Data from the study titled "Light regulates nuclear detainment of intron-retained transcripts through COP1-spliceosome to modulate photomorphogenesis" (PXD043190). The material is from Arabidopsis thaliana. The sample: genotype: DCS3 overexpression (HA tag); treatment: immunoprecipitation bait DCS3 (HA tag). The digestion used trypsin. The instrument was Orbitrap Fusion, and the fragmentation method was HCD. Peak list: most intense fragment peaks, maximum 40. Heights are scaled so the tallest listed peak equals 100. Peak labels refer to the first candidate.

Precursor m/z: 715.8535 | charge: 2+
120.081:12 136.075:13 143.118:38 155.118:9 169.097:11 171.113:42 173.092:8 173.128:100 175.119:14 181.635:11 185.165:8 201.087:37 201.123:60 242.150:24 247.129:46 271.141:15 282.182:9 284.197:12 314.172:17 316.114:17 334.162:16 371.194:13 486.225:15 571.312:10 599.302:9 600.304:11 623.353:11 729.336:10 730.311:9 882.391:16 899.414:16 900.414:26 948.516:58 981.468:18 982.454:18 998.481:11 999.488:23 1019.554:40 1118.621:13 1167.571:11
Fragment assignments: a2 = 143.118; b2 = 171.113; b3 = 242.150; y2 = 247.129; internal NGV = 271.141; internal LAE = 314.172; internal AED = 316.114; y3 = 334.162; b4 = 371.194; b5 = 486.225; y6-H2O = 571.312; b6 = 599.302; b9-NH3 = 882.391; b9 = 899.414; b10 = 998.481
Candidate: GLAEDIENGVVSID - 99%
Modified residues: none
Elemental formula: C60H99N15O25
Monoisotopic mass: 1429.6937 Da
Precursor error: -0.8 ppm
Intensity explained: 36%
Bond coverage: 9 of 13
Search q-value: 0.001
Measured neutral mass: 1429.692 Da
Specificity: one end was not made by the enzyme
Residues whose order the peaks leave open: G1-L2, E7-G9, I13-D14